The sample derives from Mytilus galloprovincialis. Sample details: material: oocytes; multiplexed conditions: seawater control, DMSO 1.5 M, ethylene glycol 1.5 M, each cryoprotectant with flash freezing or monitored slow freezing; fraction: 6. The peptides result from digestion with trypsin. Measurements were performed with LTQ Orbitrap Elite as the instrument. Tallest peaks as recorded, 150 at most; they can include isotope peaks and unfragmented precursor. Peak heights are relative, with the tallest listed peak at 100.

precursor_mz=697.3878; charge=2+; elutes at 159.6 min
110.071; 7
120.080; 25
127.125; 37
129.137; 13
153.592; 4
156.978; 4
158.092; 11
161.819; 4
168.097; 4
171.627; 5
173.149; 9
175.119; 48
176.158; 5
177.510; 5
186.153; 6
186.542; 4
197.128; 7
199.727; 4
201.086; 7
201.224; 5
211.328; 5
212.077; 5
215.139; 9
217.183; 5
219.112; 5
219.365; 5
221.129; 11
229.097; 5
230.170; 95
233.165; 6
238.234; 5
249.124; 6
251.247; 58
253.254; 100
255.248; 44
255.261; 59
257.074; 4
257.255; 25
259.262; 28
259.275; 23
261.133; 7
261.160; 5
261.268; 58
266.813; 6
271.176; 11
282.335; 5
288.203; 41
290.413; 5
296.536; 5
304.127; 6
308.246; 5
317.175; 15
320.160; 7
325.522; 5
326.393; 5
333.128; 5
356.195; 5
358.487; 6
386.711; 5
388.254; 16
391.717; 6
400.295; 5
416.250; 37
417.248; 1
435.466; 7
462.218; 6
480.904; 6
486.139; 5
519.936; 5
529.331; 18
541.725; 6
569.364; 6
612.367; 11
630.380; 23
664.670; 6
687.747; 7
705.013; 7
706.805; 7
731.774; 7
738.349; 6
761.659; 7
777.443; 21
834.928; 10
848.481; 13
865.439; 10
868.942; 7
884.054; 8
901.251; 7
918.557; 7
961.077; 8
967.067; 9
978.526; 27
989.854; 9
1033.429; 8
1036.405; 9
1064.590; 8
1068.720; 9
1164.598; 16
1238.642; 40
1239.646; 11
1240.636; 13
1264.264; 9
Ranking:
  (tmt)-WLTFAEEIR: 99%
PTMs: a TMT 6/10/11-plex tag on the N-terminus; Elemental formula: C63[13C]4H101N14[15N]O17; Calculated mass: 1392.7604 Da; Explained intensity: 33%; Bonds covered: 8 of 8; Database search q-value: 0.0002; Source protein: Importin N-terminal domain-containing protein (MGAL_10B008018, A0A8B6EVV6); Measured neutral mass: 1392.761 Da
Assignments:
120.080  imm. F
127.125  reporter
129.137  reporter
158.092  y1-NH3
175.119  y1
230.170  cleaved tag
271.176  y2-NH3
288.203  y2
320.160  int(TFA)
388.254  a1
416.250  b1
417.248  y3
529.331  b2
612.367  b3-H2O
630.380  b3
777.443  b4
848.481  b5
865.439  y7
978.526  y8